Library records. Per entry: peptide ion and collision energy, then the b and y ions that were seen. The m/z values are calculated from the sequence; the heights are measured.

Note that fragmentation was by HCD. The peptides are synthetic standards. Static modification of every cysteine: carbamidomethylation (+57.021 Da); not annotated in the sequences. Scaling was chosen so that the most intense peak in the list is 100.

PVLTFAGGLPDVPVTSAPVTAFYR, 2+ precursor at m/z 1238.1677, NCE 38
175.12 16 y1
197.13 100 b2
310.21 47 b3
338.18 8 y2
411.26 27 b4
485.25 9 y3
556.29 9 y4
558.33 9 b5
629.37 7 b6
657.34 9 y5
686.39 3 b7
743.41 11 b8
756.40 1 y6
853.46 25 y7
856.49 4 b9
924.49 10 y8
1011.53 9 y9
1068.57 1 b11
1112.57 9 y10
1211.64 3 y11
1264.69 3 b13
1308.69 60 y12
1363.76 3 b14
1407.76 48 y13
1522.79 4 y14
1619.84 63 y15
1732.93 4 y16
1789.95 4 y17
1846.97 9 y18
1918.01 6 y19

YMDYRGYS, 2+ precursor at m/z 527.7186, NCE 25
106.05 4 y1
269.11 1 y2
295.11 14 b2
393.67 1 b6^2+
410.14 5 b3
446.19 3 y7^2+
475.20 2 b7^2+
482.24 3 y4
645.30 16 y5
729.30 2 b5
760.33 100 y6
786.32 2 b6
891.37 30 y7
949.39 4 b7

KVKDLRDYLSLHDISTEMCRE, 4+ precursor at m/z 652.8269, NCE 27
148.06 12 y1
228.17 3 b2
298.12 2 y4^2+
304.16 2 y2
356.27 1 b3
464.19 7 y3
471.29 36 b4
490.28 13 b12^3+
528.62 100 b13^3+
566.32 26 b14^3+
566.33 26 b9^2+
595.23 14 y4
595.33 21 b15^3+
609.85 4 b10^2+
629.01 2 b16^3+
639.27 8 y10^2+
666.39 22 b11^2+
672.02 6 b17^3+
713.34 96 y17^3+
724.28 14 y5
734.92 5 b12^2+
751.68 3 y18^3+
792.43 20 b13^2+
794.38 19 y19^3+
821.08 2 b20^3+
825.32 21 y6
827.40 21 y20^3+
848.97 5 b14^2+
912.35 53 y7
1025.44 11 y8
1140.47 10 y9

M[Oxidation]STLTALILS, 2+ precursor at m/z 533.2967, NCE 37
106.05 43 y1
219.13 100 y2
235.07 25 b2
621.29 50 b6
734.38 48 b7

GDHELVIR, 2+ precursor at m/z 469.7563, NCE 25
173.06 2 b2
175.12 12 y1
288.20 7 y2
310.11 21 b3
383.73 100 y6^2+
387.27 13 y3
439.16 16 b4
441.25 10 y7^2+
500.36 31 y4
552.24 8 b5
629.40 35 y5
651.31 8 b6
764.39 4 b7
766.46 3 y6

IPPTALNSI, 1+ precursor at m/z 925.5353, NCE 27
211.14 14 b2
308.20 2 b3
333.18 1 y3
409.24 5 b4
446.26 1 y4
480.28 36 b5
517.30 1 y5
593.37 29 b6
618.35 1 y6
707.41 18 b7
715.40 19 y7
794.44 16 b8
812.45 100 y8

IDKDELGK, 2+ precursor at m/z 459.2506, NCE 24
147.11 14 y1
204.13 7 y2
229.12 6 b2
317.22 9 y3
345.20 11 y6^2+
357.21 3 b3
402.71 100 y7^2+
446.26 4 y4
472.24 4 b4
561.29 16 y5
601.28 3 b5
689.38 14 y6
714.37 5 b6
804.41 99 y7

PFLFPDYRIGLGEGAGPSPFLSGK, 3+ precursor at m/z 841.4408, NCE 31
147.11 3 y1
204.13 9 y2
245.13 98 b2
291.17 23 y3
358.21 70 b3
404.25 13 y4
416.73 1 y8^2+
445.24 4 y9^2+
505.28 12 b4
551.32 2 y5
648.37 23 y6
717.36 1 b6
735.40 2 y7
753.39 1 b13^2+
817.42 1 b15^2+
821.95 2 y17^2+
832.46 8 y8
845.93 1 b16^2+
889.48 13 y9
894.46 2 b17^2+
903.48 60 y18^2+
937.98 1 b18^2+
960.51 2 y10
960.99 5 y19^2+
1009.52 100 y20^2+
1017.54 8 y11
1083.05 41 y21^2+
1139.60 30 y22^2+
1146.58 1 y12
1203.60 3 y13
1206.63 1 b10
1213.13 10 y23^2+
1316.68 1 y14
1319.71 2 b11
1373.71 3 y15
1486.79 2 y16
1874.94 2 b18

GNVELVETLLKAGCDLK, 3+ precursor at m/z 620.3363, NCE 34
147.11 21 y1
172.07 100 b2
260.20 40 y2
271.14 20 b3
375.22 3 y3
396.21 2 y7^2+
400.18 6 b4
452.75 2 y8^2+
509.29 3 y9^2+
513.27 2 b5
535.25 5 y4
559.82 16 y10^2+
592.28 20 y5
624.34 26 y11^2+
663.31 40 y6
673.87 41 y12^2+
730.41 51 y13^2+
791.41 36 y7
794.93 36 y14^2+
844.47 10 y15^2+
904.49 35 y8
1017.58 15 y9
1118.62 18 y10
1247.67 20 y11
1346.73 5 y12

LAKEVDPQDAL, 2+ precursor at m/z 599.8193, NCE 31
132.10 30 y1
185.13 18 b2
203.14 28 y2
313.22 7 b3
318.17 4 y3
328.68 2 b6^2+
377.21 5 b7^2+
441.24 8 b8^2+
442.27 24 b4
446.22 2 y4
498.75 29 b9^2+
534.27 8 b10^2+
541.33 41 b5
543.28 47 y5
656.36 100 b6
658.30 6 y6
753.41 4 b7
881.47 18 b8
996.50 29 b9
1014.51 9 y9
1067.54 10 b10
1085.55 6 y10